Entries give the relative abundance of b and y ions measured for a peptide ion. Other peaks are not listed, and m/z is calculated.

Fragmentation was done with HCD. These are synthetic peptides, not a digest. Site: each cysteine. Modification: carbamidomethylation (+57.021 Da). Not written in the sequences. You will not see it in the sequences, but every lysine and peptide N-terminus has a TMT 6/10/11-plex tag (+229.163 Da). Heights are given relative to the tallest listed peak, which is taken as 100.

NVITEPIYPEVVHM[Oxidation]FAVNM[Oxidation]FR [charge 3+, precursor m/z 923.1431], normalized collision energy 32
175.1190	10	y1
322.1874	3	y2
344.2131	9	b1
443.2816	16	b2
556.3656	27	b3
583.2657	7	y4
592.7706	21	y9++
642.3048	6	y10++
657.4133	20	b4
682.3341	7	y5
691.8391	5	y11++
753.3712	12	y6
786.4559	100	b5
804.8867	16	y13++
860.9772	16	b13++
883.5087	11	b6
886.4184	9	y14++
900.4396	23	y7
934.4949	7	b14++
991.4868	5	y16++
996.5927	71	b7
1008.0291	4	b15++
1043.5477	6	b16++
1047.4750	12	y8
1159.6560	59	b8
1184.5339	14	y9
1283.6024	6	y10
1385.7513	7	b10
1484.8198	7	b11
1583.8882	10	b12

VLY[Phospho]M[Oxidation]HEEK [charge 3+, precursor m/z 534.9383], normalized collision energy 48
329.2386	80	b1
376.2757	54	y1
386.2136	15	y4++
442.3227	100	b2
505.3183	64	y2
549.7483	1	b6++
614.2695	1	b7++
634.3609	56	y3
685.3524	55	b3
771.4199	10	y4
832.3878	3	b4

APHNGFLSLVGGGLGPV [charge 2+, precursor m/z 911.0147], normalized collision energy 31
215.1390	98	y2
272.1605	60	y3
301.2073	49	b1
527.2876	50	b8++
535.3190	9	b3
556.3090	13	y7
583.8296	47	b9++
633.3638	66	b10++
649.3619	13	b4
655.3774	10	y8
661.8746	22	b11++
690.3853	34	b12++
718.8960	100	b13++
775.4380	21	b14++
803.9488	34	b15++
966.5359	20	b7
1053.5679	15	b8
1166.6520	24	b9
1265.7203	38	b10
1436.7848	11	b13
1606.8903	14	b15

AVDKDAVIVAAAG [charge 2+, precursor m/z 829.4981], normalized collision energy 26
147.0764	1	y2
289.1506	1	y4
388.2191	2	y5
515.3027	5	b3
529.8160	2	b6++
579.3502	14	b7++
635.8922	33	b8++
685.4264	57	b9++
720.9449	74	b10++
756.4635	100	b11++
791.9821	72	b12++
987.5875	1	b5
1143.6935	2	y10
1157.6930	1	b7
1270.7771	2	b8

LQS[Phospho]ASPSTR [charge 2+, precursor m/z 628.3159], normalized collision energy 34
175.1190	94	y1
276.1666	14	y2
343.2543	65	b1
460.2514	100	y4
471.3128	61	b2
547.2834	68	y5
618.3206	83	y6
796.3804	12	b5

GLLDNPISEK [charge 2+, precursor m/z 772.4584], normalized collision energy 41
287.1917	38	b1
376.2757	42	y1
400.2757	53	b2
505.3183	15	y2
513.3598	23	b3
592.3503	49	y3
628.3867	100	b4
705.4344	7	y4
742.4297	57	b5
802.4872	47	y5
839.4824	14	b6
916.5301	24	y6
952.5665	12	b7
1031.5570	9	y7
1039.5985	5	b8
1144.6411	5	y8
1168.6411	4	b9
1257.7252	2	y9

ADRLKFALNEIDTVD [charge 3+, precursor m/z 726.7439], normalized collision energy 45
134.0448	11	y1
233.1132	21	y2
286.6713	11	b3++
301.2073	16	b1
416.2343	41	b2
521.8423	9	b5++
572.3354	14	b3
595.3765	27	b6++
630.8951	44	b7++
685.4194	6	b4
687.4371	36	b8++
744.4586	100	b9++
808.9799	67	b10++
865.5219	7	b11++
923.0353	27	b12++
1616.9524	7	b10

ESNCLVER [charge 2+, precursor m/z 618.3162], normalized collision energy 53
175.1190	100	y1
304.1616	10	y2
359.2128	40	b1
403.2299	7	y3
446.2448	34	b2
516.3140	4	y4
560.2878	70	b3
676.3447	3	y5
720.3184	34	b4
833.4025	3	b5
877.4196	4	y7